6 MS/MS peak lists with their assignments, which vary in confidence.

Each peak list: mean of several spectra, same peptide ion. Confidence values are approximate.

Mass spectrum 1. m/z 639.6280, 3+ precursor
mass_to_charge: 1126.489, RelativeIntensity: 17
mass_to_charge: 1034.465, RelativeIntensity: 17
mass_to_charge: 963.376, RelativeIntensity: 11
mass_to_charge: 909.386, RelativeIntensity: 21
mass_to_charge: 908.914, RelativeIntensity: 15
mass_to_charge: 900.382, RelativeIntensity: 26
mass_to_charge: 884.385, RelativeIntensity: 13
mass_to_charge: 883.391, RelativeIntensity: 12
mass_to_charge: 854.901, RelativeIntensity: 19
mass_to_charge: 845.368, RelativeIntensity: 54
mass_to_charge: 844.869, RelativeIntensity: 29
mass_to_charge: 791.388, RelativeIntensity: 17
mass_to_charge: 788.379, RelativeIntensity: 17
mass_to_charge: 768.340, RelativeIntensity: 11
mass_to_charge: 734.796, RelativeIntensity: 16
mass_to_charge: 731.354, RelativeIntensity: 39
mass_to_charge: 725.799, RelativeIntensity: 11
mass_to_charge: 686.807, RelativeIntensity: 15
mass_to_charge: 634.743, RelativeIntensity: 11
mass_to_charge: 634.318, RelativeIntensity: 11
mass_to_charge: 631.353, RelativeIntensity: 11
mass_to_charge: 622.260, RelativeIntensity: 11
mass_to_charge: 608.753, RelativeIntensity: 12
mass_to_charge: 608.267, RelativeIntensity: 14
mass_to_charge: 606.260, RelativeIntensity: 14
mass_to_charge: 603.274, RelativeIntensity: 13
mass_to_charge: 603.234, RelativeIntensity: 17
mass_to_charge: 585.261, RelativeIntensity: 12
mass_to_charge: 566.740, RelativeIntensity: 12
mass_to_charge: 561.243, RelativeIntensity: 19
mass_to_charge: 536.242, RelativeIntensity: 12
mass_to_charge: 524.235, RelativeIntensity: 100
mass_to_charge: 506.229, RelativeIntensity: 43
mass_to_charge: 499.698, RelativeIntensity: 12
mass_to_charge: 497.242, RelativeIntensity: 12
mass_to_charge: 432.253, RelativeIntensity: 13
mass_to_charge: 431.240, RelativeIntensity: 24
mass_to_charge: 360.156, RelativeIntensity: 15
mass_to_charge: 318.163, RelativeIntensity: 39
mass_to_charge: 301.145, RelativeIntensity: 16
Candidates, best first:
  EHASVPFDDQC[Carbamidomethyl]SILEK[Acetyl], probability 99%
Assignments: 318.16 -> y2 +EK[Acetyl], 431.24 -> y3 +L, 631.35 -> y5 +SI, 791.39 -> y6 +C[Carbamidomethyl], 1034.47 -> y8 +DQ, 524.24 -> b5, 768.34 -> b7 +PF, 883.39 -> b8 +D, 499.70 -> b9 2+ +D, 1126.49 -> b10 +Q, 301.15 -> y2-NH3, 566.74 -> y9-NH3 2+, 506.23 -> b5-H2O, 603.27 -> b6-H2O, 634.74 -> b11-H2O 2+, 734.80 -> b13-H2O 2+, 603.23 -> int. PFDDQ, 884.39 -> b8 isotope

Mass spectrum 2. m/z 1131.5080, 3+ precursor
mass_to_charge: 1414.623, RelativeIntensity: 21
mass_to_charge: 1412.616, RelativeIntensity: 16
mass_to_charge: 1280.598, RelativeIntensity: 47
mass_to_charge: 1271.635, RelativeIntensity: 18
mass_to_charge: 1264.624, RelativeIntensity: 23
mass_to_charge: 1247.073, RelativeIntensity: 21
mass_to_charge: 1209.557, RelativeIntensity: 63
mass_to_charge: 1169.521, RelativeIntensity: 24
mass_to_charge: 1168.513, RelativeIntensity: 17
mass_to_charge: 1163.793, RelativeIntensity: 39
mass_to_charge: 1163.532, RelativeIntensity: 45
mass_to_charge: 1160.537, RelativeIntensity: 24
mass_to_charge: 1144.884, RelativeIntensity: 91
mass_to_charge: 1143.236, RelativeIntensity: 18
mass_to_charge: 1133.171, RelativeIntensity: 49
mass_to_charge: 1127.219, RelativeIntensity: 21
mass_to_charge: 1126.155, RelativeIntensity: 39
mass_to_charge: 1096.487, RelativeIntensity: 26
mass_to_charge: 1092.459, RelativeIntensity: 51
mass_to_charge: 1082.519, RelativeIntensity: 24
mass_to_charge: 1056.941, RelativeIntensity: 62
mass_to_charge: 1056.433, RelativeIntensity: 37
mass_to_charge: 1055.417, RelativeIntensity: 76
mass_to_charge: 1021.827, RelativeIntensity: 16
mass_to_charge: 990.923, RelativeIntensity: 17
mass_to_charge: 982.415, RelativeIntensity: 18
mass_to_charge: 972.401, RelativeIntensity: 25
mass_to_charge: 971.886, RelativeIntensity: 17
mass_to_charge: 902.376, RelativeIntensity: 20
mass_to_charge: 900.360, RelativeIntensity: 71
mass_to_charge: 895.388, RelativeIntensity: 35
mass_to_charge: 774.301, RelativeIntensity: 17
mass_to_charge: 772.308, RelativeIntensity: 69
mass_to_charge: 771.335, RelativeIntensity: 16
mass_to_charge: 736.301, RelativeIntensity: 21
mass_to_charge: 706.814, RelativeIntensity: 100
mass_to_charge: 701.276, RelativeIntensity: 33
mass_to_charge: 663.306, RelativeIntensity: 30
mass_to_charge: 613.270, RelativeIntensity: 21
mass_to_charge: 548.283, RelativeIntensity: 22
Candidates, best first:
  FGPYFC[Carbamidomethyl]QPVIAGLGDNDEPFIC[Carbamidomethyl]TMDC[Carbamidomethyl]IGAK, probability 90%
Assignments: 548.28 -> y5, 663.31 -> y6 +D, 895.39 -> y8 +TM, 1055.42 -> y9 +C[Carbamidomethyl], 1168.51 -> y10 +I, 1412.62 -> y12 +PF, 706.81 -> y12 2+, 771.34 -> y13 2+ +E, 971.89 -> y17 2+, 1056.94 -> y19 2+ +GL, 1092.46 -> y20 2+ +A, 1247.07 -> y23 2+ +PVI, 772.31 -> b6, 900.36 -> b7 +Q, 1096.49 -> b9 +PV, 1209.56 -> b10 +I, 1280.60 -> b11 +A, 972.40 -> y17 2+ isotope, 1056.43 -> y9 isotope, 1169.52 -> y10 isotope

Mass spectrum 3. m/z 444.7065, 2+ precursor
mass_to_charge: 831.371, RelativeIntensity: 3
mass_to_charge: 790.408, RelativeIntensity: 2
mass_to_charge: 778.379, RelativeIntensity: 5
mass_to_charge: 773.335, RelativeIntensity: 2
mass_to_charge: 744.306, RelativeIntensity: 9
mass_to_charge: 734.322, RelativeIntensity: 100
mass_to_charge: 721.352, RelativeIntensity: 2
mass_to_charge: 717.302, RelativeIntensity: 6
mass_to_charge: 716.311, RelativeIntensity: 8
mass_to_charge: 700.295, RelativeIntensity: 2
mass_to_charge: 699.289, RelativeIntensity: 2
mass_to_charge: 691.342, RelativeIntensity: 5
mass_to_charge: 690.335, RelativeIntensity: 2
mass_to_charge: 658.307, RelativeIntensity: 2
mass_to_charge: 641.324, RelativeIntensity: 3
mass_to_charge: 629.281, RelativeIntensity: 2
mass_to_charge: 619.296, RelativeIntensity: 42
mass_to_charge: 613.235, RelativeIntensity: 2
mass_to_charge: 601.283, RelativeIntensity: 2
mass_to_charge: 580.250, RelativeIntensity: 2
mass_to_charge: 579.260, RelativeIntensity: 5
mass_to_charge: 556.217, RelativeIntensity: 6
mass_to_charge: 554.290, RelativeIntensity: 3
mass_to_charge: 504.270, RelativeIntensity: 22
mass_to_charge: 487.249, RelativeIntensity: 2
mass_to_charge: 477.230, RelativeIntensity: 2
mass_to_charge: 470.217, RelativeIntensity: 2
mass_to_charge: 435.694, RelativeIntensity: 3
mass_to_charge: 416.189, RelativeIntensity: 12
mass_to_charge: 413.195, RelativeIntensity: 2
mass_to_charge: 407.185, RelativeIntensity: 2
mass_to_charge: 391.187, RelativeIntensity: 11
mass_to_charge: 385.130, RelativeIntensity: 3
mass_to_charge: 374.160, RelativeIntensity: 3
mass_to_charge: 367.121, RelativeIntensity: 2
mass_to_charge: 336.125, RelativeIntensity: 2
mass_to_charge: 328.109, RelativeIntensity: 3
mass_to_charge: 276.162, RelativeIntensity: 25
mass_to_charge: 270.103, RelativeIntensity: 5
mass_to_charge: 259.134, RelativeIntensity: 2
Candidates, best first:
  GPDDLDTR, probability 99%
Assignments: 276.16 -> y2 +TR, 391.19 -> y3 +D, 504.27 -> y4 +L, 619.30 -> y5 +D, 734.32 -> y6 +D, 831.37 -> y7 +P, 416.19 -> y7 2+, 270.10 -> b3 +GPD, 385.13 -> b4 +D, 613.24 -> b6 +LD, 259.13 -> y2-NH3, 374.16 -> y3-NH3, 487.25 -> y4-NH3, 601.28 -> y5-H2O, 716.31 -> y6-H2O, 407.19 -> y7-H2O 2+, 367.12 -> b4-H2O, 435.69 -> p-H2O 2+, 328.11 -> int. PDD, 556.22 -> int. PDDLD, 717.30 -> y6-H2O isotope

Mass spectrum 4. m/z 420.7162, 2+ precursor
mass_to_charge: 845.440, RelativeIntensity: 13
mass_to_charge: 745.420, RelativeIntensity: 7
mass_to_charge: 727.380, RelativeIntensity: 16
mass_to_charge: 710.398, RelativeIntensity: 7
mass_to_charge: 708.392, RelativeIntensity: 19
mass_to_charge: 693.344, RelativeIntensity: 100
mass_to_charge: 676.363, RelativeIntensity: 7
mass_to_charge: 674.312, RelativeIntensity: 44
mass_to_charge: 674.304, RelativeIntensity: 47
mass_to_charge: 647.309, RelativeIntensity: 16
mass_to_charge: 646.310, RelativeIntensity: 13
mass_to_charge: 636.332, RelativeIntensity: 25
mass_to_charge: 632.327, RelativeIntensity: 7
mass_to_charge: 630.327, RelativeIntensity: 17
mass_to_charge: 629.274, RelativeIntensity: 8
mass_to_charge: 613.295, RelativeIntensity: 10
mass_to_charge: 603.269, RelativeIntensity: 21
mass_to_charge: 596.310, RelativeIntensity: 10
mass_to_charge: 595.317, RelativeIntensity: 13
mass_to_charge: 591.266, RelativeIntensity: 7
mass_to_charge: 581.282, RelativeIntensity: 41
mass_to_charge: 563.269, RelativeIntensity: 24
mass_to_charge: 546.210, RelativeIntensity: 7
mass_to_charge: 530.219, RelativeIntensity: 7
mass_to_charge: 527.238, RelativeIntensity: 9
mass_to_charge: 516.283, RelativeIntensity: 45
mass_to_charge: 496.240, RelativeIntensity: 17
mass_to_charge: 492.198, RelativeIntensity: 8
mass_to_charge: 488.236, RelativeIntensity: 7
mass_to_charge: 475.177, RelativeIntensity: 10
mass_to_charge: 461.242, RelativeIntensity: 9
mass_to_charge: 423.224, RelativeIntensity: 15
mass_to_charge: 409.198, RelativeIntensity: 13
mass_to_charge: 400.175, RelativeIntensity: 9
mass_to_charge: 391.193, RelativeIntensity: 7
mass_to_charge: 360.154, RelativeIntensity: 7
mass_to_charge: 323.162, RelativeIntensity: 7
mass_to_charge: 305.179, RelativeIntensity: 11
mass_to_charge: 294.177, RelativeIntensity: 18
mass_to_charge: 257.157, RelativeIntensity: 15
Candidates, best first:
  FGNLDFK, probability 99%
Assignments: 294.18 -> y2 +FK, 409.20 -> y3 +D, 636.33 -> y5 +NL, 693.34 -> y6 +G, 391.19 -> y3-H2O, 530.22 -> b5-NH3

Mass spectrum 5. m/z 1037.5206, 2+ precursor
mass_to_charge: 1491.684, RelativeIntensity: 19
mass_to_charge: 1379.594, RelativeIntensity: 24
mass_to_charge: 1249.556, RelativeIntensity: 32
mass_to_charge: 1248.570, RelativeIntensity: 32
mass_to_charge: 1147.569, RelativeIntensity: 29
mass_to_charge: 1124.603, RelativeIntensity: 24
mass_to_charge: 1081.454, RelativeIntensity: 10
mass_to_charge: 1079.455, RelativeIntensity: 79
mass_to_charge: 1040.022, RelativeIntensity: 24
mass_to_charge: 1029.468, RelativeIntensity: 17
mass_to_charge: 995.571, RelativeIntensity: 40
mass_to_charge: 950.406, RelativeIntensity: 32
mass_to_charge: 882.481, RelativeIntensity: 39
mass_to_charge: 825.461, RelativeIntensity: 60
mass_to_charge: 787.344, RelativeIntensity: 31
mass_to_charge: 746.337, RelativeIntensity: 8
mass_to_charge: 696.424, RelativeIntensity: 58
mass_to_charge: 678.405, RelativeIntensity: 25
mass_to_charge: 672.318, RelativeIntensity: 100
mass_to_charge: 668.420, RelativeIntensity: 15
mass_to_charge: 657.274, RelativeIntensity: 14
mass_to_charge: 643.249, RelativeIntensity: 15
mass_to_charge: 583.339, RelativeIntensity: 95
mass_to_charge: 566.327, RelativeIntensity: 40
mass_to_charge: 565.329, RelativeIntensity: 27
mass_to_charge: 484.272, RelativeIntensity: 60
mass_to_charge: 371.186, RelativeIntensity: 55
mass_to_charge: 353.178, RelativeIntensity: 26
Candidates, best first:
  EQLLVIEGIEYDPQANN[Deamidated]K, probability 45%
  EQLLVIEGIEYDPQAN[Deamidated]NK, probability 40%
  EQLLVIEGIEYDPQ[Deamidated]ANNK, probability 15%
Assignments (top candidate): 672.32 -> y6, 787.34 -> y7 +D, 950.41 -> y8 +Y, 1079.46 -> y9 +E, 1249.56 -> y11 +GI, 1491.68 -> y13 +IE, 746.34 -> y13 2+, 371.19 -> b3 +EQL, 484.27 -> b4 +L, 583.34 -> b5 +V, 696.42 -> b6 +I, 825.46 -> b7 +E, 882.48 -> b8 +G, 995.57 -> b9 +I, 1124.60 -> b10 +E, 353.18 -> b3-H2O, 565.33 -> b5-H2O, 678.41 -> b6-H2O, 668.42 -> a6

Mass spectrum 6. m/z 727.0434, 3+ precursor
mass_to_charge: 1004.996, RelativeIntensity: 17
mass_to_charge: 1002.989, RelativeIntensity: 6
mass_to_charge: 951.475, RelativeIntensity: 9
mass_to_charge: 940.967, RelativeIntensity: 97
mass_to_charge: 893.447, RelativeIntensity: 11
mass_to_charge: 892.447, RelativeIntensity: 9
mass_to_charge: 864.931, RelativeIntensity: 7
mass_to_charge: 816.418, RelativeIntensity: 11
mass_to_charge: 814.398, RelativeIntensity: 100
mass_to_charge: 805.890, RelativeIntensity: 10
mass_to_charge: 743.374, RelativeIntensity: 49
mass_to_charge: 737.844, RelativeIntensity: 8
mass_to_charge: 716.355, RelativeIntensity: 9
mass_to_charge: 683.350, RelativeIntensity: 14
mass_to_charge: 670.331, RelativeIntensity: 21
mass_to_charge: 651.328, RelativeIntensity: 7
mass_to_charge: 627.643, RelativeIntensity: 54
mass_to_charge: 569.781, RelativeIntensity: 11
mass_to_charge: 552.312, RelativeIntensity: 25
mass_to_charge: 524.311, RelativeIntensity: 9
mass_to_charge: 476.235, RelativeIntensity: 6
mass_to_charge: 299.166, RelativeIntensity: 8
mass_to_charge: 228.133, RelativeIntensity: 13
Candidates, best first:
  GIGAPGVPGHSQGLHAPPPGGYR, probability 90%
Assignments: 743.37 -> y7, 814.40 -> y8 +A, 951.48 -> y9 +H, 476.24 -> y9 2+, 892.45 -> y18 2+, 940.97 -> y19 2+ +P, 651.33 -> y20 3+ +A, 1005.00 -> y21 2+ +G, 670.33 -> y21 3+, 228.13 -> b3 +GIG, 299.17 -> b4 +A, 552.31 -> b7 +PGV, 683.35 -> b15 2+, 1002.99 -> b22 2+, 805.89 -> y16-NH3 2+, 524.31 -> a7

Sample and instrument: Species sampled: Zea mays. Fragmentation was carried out by CID.